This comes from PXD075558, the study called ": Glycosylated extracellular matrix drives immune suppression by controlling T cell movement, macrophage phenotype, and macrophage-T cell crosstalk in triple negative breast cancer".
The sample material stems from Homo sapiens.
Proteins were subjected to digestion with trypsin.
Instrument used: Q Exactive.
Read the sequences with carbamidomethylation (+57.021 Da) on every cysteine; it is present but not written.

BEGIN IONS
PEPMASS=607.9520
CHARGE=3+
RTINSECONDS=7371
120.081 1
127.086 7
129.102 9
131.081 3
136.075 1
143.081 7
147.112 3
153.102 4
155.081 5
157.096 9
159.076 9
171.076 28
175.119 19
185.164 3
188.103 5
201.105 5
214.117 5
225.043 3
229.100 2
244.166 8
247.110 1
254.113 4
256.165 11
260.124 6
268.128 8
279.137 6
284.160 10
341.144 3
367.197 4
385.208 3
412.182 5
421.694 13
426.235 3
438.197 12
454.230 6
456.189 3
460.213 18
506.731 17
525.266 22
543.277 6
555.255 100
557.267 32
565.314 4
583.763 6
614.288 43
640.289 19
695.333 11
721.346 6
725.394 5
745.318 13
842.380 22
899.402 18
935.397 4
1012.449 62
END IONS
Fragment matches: 175.12 y1, 460.21 y4, 557.27 y5, 279.14 y5(2+), 614.29 y6, 842.38 y8, 421.69 y8(2+), 899.40 y9, 1012.45 y10, 506.73 y10(2+), 555.26 y11(2+), 583.76 y12(2+), 640.29 y13(2+), 159.08 b2, 260.12 b3, 543.28 b6, 412.18 b5-18, 525.27 b6-18, 695.33 b8-18, 131.08 a2, 127.09 internal GP-28, 143.08 internal P[Oxidation]G-28, 155.08 internal GP, 171.08 internal P[Oxidation]G, 201.11 internal PM-28, 229.10 internal PM, 268.13 internal P[Oxidation]GP, 284.16 internal P[Oxidation]GL, 385.21 internal TP[Oxidation]GL, 438.20 internal P[Oxidation]GPP[Oxidation]G, 454.23 internal P[Oxidation]GLP[Oxidation]G, 456.19 internal P[Oxidation]GPMG
Proposed peptides:
1. TGTP[Oxidation]GLP[Oxidation]GPP[Oxidation]GPMGPP[Oxidation]GDR 0.75
2. another sequence or form 0.25